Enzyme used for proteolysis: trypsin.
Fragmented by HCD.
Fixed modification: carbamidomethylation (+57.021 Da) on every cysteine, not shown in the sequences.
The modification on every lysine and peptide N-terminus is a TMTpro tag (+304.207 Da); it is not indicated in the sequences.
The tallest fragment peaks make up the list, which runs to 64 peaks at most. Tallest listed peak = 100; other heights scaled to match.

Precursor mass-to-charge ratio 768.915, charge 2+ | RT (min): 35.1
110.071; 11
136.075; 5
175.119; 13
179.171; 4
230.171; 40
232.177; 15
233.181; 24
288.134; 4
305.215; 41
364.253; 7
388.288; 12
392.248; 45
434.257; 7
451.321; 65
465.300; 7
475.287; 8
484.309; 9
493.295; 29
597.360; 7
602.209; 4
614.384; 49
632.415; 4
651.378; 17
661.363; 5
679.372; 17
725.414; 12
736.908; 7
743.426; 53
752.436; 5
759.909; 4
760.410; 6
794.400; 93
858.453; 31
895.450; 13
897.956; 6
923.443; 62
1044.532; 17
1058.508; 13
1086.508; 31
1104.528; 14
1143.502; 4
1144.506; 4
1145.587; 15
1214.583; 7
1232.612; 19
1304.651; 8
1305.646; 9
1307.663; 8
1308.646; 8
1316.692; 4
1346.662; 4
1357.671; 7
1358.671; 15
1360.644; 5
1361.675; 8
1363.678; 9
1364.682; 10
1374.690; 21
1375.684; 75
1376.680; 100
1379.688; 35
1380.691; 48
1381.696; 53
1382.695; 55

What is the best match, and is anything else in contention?
STWDEYK - very strong, 99%

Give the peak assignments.
136.075,immonium Y
288.134,int(TW)
305.215,whole tag
364.253,a1
392.248,b1
451.321,y1
465.300,a2
475.287,b2-18
493.295,b2
597.360,y2-17
614.384,y2
651.378,a3
661.363,b3-18
679.372,b3
725.414,y3-18
743.426,y3
759.909,prec-18^2
760.410,prec-18^2 isotope
794.400,b4
858.453,y4
895.450,a5
923.443,b5
1044.532,y5
1058.508,a6
1086.508,b6
1145.587,y6

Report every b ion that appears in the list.
b1, b2, b3, b4, b5 and b6.

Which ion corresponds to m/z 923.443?
The signal at m/z 923.443 is annotated b5: the first 5 residues (STWDE), charge 1+.

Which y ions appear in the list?
y1, y2, y3, y4, y5 and y6.

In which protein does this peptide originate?
Lipoyl synthase, mitochondrial (LIAS, O43766), residues 57 to 63.